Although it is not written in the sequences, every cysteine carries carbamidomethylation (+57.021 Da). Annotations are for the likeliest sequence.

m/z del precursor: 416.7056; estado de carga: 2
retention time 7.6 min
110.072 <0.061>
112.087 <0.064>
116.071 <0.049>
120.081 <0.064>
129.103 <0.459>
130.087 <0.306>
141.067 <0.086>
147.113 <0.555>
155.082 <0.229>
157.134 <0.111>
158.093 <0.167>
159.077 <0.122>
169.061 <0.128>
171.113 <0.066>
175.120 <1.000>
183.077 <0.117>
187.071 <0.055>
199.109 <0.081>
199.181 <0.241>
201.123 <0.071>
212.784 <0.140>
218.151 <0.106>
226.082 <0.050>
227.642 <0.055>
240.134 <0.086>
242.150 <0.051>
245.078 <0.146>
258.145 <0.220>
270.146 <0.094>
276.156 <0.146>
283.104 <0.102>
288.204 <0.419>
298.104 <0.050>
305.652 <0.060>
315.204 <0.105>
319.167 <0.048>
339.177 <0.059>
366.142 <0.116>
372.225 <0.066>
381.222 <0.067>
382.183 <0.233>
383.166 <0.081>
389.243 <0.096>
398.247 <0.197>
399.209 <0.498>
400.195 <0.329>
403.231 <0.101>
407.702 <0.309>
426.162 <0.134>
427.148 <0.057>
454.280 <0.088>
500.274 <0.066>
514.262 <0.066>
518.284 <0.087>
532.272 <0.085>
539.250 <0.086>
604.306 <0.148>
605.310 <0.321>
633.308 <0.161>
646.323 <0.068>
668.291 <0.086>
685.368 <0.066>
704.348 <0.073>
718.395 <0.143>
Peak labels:
- y1-H2O, 129.103
- y1-NH3, 130.087
- y1, 147.113
- b2-NH3, 183.077
- y2-H2O, 258.145
- y2, 276.156
- b3-NH3, 298.104
- y3, 389.243
- precursor-H2O++, 407.702
- b4-H2O, 426.162
- b4-NH3, 427.148
- y4-H2O, 500.274
- y4, 518.284
- b5-H2O, 539.250
- y5, 633.308
- b6-H2O, 668.291
- y6, 704.348
Best match: QADEIEK
Confidence: 0.99
Mods: none | Calculated mass: 831.3974 Da | Intensity explained: 31% | Bond coverage: 6 of 6 | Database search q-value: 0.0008 | Measured neutral mass: 831.397 Da | Residues whose order the peaks leave open: none

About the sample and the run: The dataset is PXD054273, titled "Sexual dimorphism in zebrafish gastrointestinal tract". Source organism: Danio rerio. Sample details: material: gastrointestinal tract. The peptides result from digestion with trypsin. The instrument in this experiment was Q Exactive HF; ions were fragmented by HCD.